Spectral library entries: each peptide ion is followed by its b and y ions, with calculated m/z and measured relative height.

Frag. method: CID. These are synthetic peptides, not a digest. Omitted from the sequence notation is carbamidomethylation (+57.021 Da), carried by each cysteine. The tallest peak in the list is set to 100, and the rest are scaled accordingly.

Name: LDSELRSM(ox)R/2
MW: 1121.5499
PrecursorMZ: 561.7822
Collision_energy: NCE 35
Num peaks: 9
175.119 8 y1
322.154 3 y2
357.693 3 b6++
401.209 21 b7++
409.186 4 y3
474.726 100 b8++
714.378 32 b6
801.410 53 b7
948.445 22 b8

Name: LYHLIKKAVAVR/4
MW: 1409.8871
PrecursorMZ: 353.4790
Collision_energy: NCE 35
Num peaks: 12
274.187 2 y2
322.216 2 y6++
333.234 2 y9+++
345.224 7 y3
378.921 28 y10+++
386.264 3 y7++
414.214 2 b3
433.275 100 y11+++
442.806 3 y8++
444.293 3 y4
499.348 10 y9++
515.330 3 y5

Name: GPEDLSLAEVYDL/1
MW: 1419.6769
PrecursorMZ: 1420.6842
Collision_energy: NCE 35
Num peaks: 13
399.151 2 b4
512.235 8 b5
599.267 4 b6
709.340 1 y6
712.351 11 b7
783.388 13 b8
822.424 4 y7
909.456 6 y8
912.431 31 b9
1011.499 100 b10
1022.540 5 y9
1174.563 70 b11
1289.590 82 b12

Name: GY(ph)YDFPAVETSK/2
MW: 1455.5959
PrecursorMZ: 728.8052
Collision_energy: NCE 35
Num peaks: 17
234.145 4 y2
301.058 33 b2
317.674 2 y6++
335.193 18 y3
464.122 92 b3
563.304 55 y5
579.149 70 b4
634.341 17 y6
700.294 42 y11++
823.270 10 b6
878.462 68 y8
894.307 10 b7
993.375 100 b8
1122.418 13 b9
1156.552 44 y10
1223.466 5 b10
1310.498 10 b11

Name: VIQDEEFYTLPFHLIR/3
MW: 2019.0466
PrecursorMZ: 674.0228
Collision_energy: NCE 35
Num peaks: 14
213.160 4 b2
341.218 3 b3
391.737 4 y6++
448.279 2 y7++
456.245 1 b4
498.803 1 y8++
580.335 5 y9++
653.869 4 y10++
718.390 5 y11++
782.467 11 y6
840.425 34 y13++
895.551 25 y7
904.454 100 y14++
960.996 4 y15++

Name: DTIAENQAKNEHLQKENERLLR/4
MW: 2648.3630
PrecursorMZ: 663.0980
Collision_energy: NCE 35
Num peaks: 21
401.287 4 y3
479.276 5 y11+++
529.309 1 y8++
530.246 1 b5
560.304 1 y13+++
593.339 4 y9++
603.003 2 y14+++
626.682 2 y15+++
649.881 5 y10++
676.315 2 b12++
707.382 21 y17+++
718.410 5 y11++
732.857 1 b13++
750.396 27 y18+++
774.075 100 y19+++
782.931 1 y12++
811.770 47 y20+++
825.758 1 b21+++
839.953 2 y13++
904.000 2 y14++
939.519 2 y15++

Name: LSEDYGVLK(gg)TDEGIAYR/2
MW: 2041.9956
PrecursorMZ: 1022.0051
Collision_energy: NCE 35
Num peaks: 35
338.182 7 y2
409.219 29 y3
445.193 5 b4
522.303 4 y4
579.325 22 y5
583.794 3 y9++
608.256 4 b5
640.336 4 y10++
665.278 4 b6
689.870 4 y11++
708.367 41 y6
718.381 4 y12++
732.846 1 b12++
764.346 20 b7
799.912 28 y13++
823.394 34 y7
857.426 11 y14++
877.430 15 b8
921.947 7 y15++
924.442 100 y8
965.463 51 y16++
1119.568 36 b9
1166.580 77 y9
1220.616 10 b10
1279.664 95 y10
1335.643 17 b11
1378.733 12 y11
1435.754 38 y12
1464.685 8 b12
1521.707 2 b13
1598.817 7 y13
1634.791 17 b14
1705.828 4 b15
1713.844 1 y14
1868.891 7 b16

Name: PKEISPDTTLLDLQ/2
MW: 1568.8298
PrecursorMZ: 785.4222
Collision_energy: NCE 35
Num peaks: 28
226.155 2 b2
260.160 13 y2
355.198 6 b3
375.187 6 y3
468.282 23 b4
485.248 2 b9++
488.271 11 y4
541.790 4 b10++
555.314 47 b5
598.332 8 b11++
601.356 8 y5
652.366 4 b6
655.846 100 b12++
702.403 11 y6
712.388 37 b13++
736.896 5 y13++
767.393 44 b7
803.451 6 y7
868.441 20 b8
969.489 23 b9
1015.531 55 y9
1082.573 40 b10
1102.563 26 y10
1195.657 58 b11
1215.647 4 y11
1310.684 59 b12
1344.689 3 y12
1423.768 42 b13

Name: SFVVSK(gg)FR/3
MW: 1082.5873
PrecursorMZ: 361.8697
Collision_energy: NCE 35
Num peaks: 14
175.119 3 y1
235.108 38 b2
282.666 4 y3++
322.187 9 y2
326.182 17 y4++
334.176 15 b3
375.716 41 y5++
381.711 1 b6++
425.251 100 y6++
433.245 4 b4
498.785 2 y7++
520.277 1 b5
564.325 3 y3
651.357 21 y4

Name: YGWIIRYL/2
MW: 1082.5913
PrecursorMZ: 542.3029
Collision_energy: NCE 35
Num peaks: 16
221.092 8 b2
295.165 13 y2
395.224 3 b6++
407.171 64 b3
432.261 25 y6++
451.266 42 y3
460.771 1 y7++
476.756 46 b7++
520.255 58 b4
564.350 100 y4
633.340 18 b5
677.434 77 y5
789.441 19 b6
863.514 17 y6
920.535 8 y7
952.504 12 b7

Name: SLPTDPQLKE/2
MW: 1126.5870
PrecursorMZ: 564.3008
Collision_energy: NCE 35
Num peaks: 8
201.123 2 b2
276.155 1 y2
464.243 100 y8++
514.251 2 b5
614.351 3 y5
729.378 1 y6
852.446 2 b8
927.478 8 y8

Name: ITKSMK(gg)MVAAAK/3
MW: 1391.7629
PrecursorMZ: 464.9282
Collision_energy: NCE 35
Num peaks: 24
147.113 1 y1
215.139 9 b2
218.150 2 y2
230.150 2 y5++
289.187 4 y3
295.670 1 y6++
343.234 1 b3
360.224 18 y4
402.226 9 b6++
416.739 12 y7++
430.266 5 b4
459.293 12 y5
482.259 2 y8++
517.280 10 b8++
525.775 5 y9++
552.799 9 b9++
561.307 6 b5
588.317 4 b10++
589.823 75 y10++
590.333 59 y6
623.836 2 b11++
640.347 100 y11++
803.444 1 b6
1050.543 1 y9